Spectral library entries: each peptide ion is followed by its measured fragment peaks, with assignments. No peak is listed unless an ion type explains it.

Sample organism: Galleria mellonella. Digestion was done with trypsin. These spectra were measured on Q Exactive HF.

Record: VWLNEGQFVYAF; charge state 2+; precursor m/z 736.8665
m/z 207.113 intensidad 830 YA-CO internal
m/z 219.150 intensidad 128 FV-CO internal
m/z 235.108 intensidad 817 YA internal
m/z 235.143 intensidad 161 VY-CO internal
m/z 237.124 intensidad 999 y2
m/z 244.093 intensidad 214 NE internal
m/z 247.145 intensidad 199 FV internal
m/z 258.161 intensidad 318 a2
m/z 263.140 intensidad 149 VY internal
m/z 286.156 intensidad 752 b2
m/z 297.120 intensidad 121 EGQ-H2O internal
m/z 301.116 intensidad 83 NEG internal
m/z 315.131 intensidad 112 EGQ internal
m/z 333.158 intensidad 148 GQF internal
m/z 357.178 intensidad 119 LNE internal
m/z 399.240 intensidad 162 b3
m/z 400.188 intensidad 143 y3
m/z 410.208 intensidad 114 FVY internal
m/z 429.174 intensidad 142 NEGQ internal
m/z 432.225 intensidad 91 GQFV internal
m/z 513.283 intensidad 122 b4
m/z 543.258 intensidad 314 WLNE internal
m/z 625.300 intensidad 89 b5-NH3
m/z 642.330 intensidad 245 b5
m/z 682.325 intensidad 101 b6-NH3
m/z 699.340 intensidad 110 b6
m/z 810.380 intensidad 421 b7-NH3
m/z 827.407 intensidad 698 b7
m/z 946.484 intensidad 117 a8
m/z 956.461 intensidad 112 b8-H2O
m/z 957.449 intensidad 565 b8-NH3
m/z 974.475 intensidad 759 b8
m/z 1056.517 intensidad 200 b9-NH3
m/z 1073.543 intensidad 283 b9
Confidence: almost certain

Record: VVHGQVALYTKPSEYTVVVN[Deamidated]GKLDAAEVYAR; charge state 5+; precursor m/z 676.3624
m/z 201.124 intensidad 140 TV internal
m/z 284.195 intensidad 108 VAL internal
m/z 296.125 intensidad 112 PSE-H2O internal
m/z 301.153 intensidad 143 N[Deamidated]GK internal
m/z 314.135 intensidad 164 PSE internal
m/z 336.204 intensidad 185 b3
m/z 399.261 intensidad 118 TVVV internal
m/z 409.221 intensidad 314 y3
m/z 414.236 intensidad 159 TKPS internal
m/z 477.197 intensidad 140 PSEY internal
m/z 508.289 intensidad 279 y4
m/z 521.285 intensidad 234 b5
m/z 568.309 intensidad 151 y10(2+)
m/z 596.821 intensidad 342 y11(2+)
m/z 620.355 intensidad 406 b6
m/z 637.332 intensidad 300 y5
m/z 645.824 intensidad 121 y12-NH3(2+)
m/z 654.334 intensidad 999 y12(2+)
m/z 691.391 intensidad 466 b7
m/z 703.869 intensidad 803 y13(2+)
m/z 708.371 intensidad 291 y6
m/z 753.404 intensidad 396 y14(2+)
m/z 779.406 intensidad 672 y7
m/z 804.477 intensidad 425 b8
m/z 827.936 intensidad 397 b15-H2O(2+)
m/z 836.946 intensidad 120 b15(2+)
m/z 878.459 intensidad 416 b16-H2O(2+)
m/z 887.468 intensidad 142 b16(2+)
m/z 887.965 intensidad 181 b16(2+) iso1
m/z 894.433 intensidad 892 y8
m/z 927.995 intensidad 104 b17-H2O(2+)
m/z 928.496 intensidad 135 b17-H2O(2+) iso1
m/z 967.540 intensidad 305 b9
m/z 1007.518 intensidad 831 y9
m/z 1050.575 intensidad 155 b10-H2O
m/z 1307.669 intensidad 205 y12
Confidence: almost certain

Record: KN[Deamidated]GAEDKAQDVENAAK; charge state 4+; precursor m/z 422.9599
m/z 200.104 intensidad 128 AQ internal
m/z 200.140 intensidad 107 y2-H2O
m/z 201.087 intensidad 85 AE internal
m/z 201.124 intensidad 67 y2-NH3
m/z 218.151 intensidad 533 y2
m/z 226.119 intensidad 249 b2-H2O
m/z 244.094 intensidad 230 QD internal
m/z 244.130 intensidad 261 b2
m/z 257.125 intensidad 108 NAA internal
m/z 289.188 intensidad 286 y3
m/z 315.130 intensidad 239 AQD internal
m/z 315.167 intensidad 110 DKA internal
m/z 355.166 intensidad 113 b4-NH3
m/z 372.189 intensidad 350 b4
m/z 386.205 intensidad 213 y4-NH3
m/z 403.230 intensidad 557 y4
m/z 408.195 intensidad 113 b8(2+)
m/z 443.228 intensidad 130 DKAQ internal
m/z 463.225 intensidad 70 b9-H2O(2+)
m/z 463.716 intensidad 132 b9-NH3(2+)
m/z 472.232 intensidad 167 b9(2+)
m/z 501.232 intensidad 158 b5
m/z 514.263 intensidad 370 y5-H2O
m/z 515.252 intensidad 214 y5-NH3
m/z 520.739 intensidad 120 b10-H2O(2+)
m/z 521.229 intensidad 251 b10-NH3(2+)
m/z 529.742 intensidad 698 b10(2+)
m/z 532.274 intensidad 999 y5
m/z 598.251 intensidad 71 b6-H2O
m/z 599.236 intensidad 105 b6-NH3
m/z 616.261 intensidad 336 b6
m/z 631.345 intensidad 126 y6
m/z 744.352 intensidad 117 b7
Confidence: almost certain

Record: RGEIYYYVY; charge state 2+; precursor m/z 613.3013
m/z 263.140 intensidad 34 y2-H2O
m/z 281.150 intensidad 122 y2
m/z 299.140 intensidad 42 YY-CO internal
m/z 310.167 intensidad 16 b5(2+)
m/z 326.146 intensidad 31 b3-NH3
m/z 327.135 intensidad 27 YY internal
m/z 343.174 intensidad 47 b3
m/z 428.262 intensidad 27 a4
m/z 456.258 intensidad 98 b4
m/z 591.324 intensidad 88 a5
m/z 602.298 intensidad 35 b5-NH3
m/z 619.321 intensidad 483 b5
m/z 754.390 intensidad 394 a6
m/z 765.353 intensidad 42 b6-NH3
m/z 782.385 intensidad 999 b6
m/z 917.453 intensidad 814 a7
m/z 945.448 intensidad 835 b7
m/z 1016.523 intensidad 441 a8
m/z 1044.515 intensidad 128 b8
m/z 1045.516 intensidad 133 b8 iso1
Confidence: almost certain